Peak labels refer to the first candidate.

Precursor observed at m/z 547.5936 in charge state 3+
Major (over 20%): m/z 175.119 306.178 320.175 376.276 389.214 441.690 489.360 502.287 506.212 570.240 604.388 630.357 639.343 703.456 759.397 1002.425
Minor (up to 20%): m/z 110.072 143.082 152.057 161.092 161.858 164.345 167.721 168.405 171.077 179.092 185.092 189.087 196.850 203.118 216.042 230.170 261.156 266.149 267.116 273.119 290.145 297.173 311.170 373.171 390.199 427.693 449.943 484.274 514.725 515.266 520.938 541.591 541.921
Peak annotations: y1 (175.119), y2 (290.145), y3 (389.214), y5 (630.357), y6 (759.397), y7 (1002.425), b3 (502.287), b4 (639.343), b4²⁺ (320.175), b5²⁺ (441.690), b6²⁺ (506.212), b7²⁺ (570.240), y2-NH3 (273.119), b3-H2O (484.274), b4-H2O²⁺ (311.170), precursor-H2O³⁺ (541.591), precursor-NH3³⁺ (541.921), imm(H) (110.072), imm(Y(ph)) (216.042), whole tag (230.170)
Suggested sequence: (tmt)-QGSHY(ph)EQLVDR
Confidence in the match: very strong, 99%
Next best: none close
Modifications: a TMT 6/10/11-plex tag on the N-terminus and phosphorylation on Y5 | Elemental formula: C64[13C]4H107N19[15N]O25P | Monoisotopic mass: 1639.7558 Da | Cleavages seen: 8 of 10 | Observed mass: 1639.759 Da

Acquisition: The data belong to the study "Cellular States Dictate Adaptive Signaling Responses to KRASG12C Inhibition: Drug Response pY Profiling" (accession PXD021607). Organism(s): Homo sapiens. Sample conditions: material: KRAS G12C lung cancer cell lines; genotype: KRAS G12C; extract: phosphotyrosine peptide enrichment (anti-pY-1000 and IMAC). Protease for the digest: trypsin. MS/MS acquired on Q Exactive.